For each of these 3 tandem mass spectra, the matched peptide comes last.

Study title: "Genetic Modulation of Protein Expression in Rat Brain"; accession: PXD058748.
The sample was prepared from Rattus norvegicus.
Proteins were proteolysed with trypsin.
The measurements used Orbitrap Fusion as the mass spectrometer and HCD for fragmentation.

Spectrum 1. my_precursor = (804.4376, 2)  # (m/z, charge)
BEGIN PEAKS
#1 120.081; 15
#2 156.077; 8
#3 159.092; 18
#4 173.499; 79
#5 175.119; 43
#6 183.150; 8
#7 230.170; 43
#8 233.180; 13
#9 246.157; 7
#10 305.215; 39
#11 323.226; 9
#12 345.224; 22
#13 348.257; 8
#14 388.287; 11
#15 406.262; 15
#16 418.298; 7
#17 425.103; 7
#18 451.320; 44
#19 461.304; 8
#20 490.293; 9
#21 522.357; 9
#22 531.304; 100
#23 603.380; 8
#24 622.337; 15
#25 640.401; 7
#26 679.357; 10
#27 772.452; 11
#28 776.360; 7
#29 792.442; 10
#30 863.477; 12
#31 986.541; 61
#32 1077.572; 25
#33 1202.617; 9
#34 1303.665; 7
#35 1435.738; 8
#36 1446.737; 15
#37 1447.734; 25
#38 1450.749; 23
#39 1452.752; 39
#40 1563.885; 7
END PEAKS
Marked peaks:
175.119 → y(1) +R
246.157 → y(2) +A
345.224 → y(3) +V
531.304 → y(4) +W
986.541 → y(9)
1202.617 → y(11) +TD
406.262 → b(1) +(tmtpro)-T
622.337 → b(3) +TD
679.357 → b(4) +G
792.442 → b(5) +L
863.477 → b(6) +A
1077.572 → b(8) +VD
159.092 → immonium W
305.215 → whole tag
Putative IDs:
  (tmtpro)-TTDGLAVDWVAR, 99%

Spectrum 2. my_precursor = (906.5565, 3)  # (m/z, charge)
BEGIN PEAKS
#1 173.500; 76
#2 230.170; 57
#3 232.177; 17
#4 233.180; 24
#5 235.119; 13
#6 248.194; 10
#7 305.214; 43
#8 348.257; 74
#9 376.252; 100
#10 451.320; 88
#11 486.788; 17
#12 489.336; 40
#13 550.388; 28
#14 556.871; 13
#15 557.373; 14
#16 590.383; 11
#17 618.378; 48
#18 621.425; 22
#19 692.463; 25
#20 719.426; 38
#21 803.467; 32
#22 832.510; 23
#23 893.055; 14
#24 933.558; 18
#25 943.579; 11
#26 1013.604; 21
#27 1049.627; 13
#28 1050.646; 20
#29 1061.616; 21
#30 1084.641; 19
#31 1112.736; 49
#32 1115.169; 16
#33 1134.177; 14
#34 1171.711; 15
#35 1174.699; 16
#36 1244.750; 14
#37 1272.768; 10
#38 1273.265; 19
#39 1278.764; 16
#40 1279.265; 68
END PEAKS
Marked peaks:
451.320 → y(1) +K(tmtpro)
550.388 → y(2) +V
621.425 → y(3) +A
692.463 → y(4) +A
1112.736 → y(8)
556.871 → y(8)^2
893.055 → y(14)^2
943.579 → y(15)^2 +T
1050.646 → y(17)^2 +TL
1115.169 → y(18)^2 +E
1171.711 → y(19)^2 +L
376.252 → b(1) +(tmtpro)-A
489.336 → b(2) +L
618.378 → b(3) +E
719.426 → b(4) +T
832.510 → b(5) +L
933.558 → b(6) +T
1061.616 → b(8) +GA
1174.699 → b(9) +L
803.467 → b(12)^2 +FQR
1013.604 → b(16)^2
1084.641 → b(18)^2 +AA
1134.177 → b(19)^2 +V
348.257 → a(1)
590.383 → a(3)
305.214 → whole tag
557.373 → y(8)^2 isotope
Putative IDs:
  (tmtpro)-ALETLTGALFQRPPLIAAVK(tmtpro), 99%

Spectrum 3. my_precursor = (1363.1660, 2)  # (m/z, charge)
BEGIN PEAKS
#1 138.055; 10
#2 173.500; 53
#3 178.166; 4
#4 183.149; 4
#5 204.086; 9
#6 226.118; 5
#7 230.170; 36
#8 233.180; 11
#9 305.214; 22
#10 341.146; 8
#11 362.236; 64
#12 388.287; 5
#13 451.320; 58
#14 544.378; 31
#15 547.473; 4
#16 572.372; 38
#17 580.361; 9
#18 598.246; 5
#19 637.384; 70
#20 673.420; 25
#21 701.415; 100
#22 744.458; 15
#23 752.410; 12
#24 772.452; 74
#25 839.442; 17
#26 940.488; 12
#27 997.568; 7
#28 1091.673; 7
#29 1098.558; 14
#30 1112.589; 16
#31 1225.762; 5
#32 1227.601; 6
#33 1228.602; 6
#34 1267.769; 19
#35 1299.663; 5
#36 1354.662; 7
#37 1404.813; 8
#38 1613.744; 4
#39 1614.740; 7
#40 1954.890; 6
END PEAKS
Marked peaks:
451.320 → y(1) +K(tmtpro)
580.361 → y(2) +E
637.384 → y(3) +G
752.410 → y(4) +D
839.442 → y(5) +S
940.488 → y(6) +T
1098.558 → y(8) +GT
1227.601 → y(9) +E
1613.744 → y(13)
362.236 → b(1) +(tmtpro)-G
572.372 → b(3) +PL
701.415 → b(4) +E
772.452 → b(5) +A
997.568 → b(7) +PQ
1112.589 → b(8) +D
544.378 → a(3)
673.420 → a(4)
744.458 → a(5)
1354.662 → precursor-17^2
226.118 → int(PQ)
341.146 → int(PQD)
598.246 → int(PQDGEA)
305.214 → whole tag
1228.602 → y(9) isotope
1614.740 → y(13) isotope
Putative IDs:
  (tmtpro)-GPLEAPQDGEAEEGTTSDGEK(tmtpro), 99%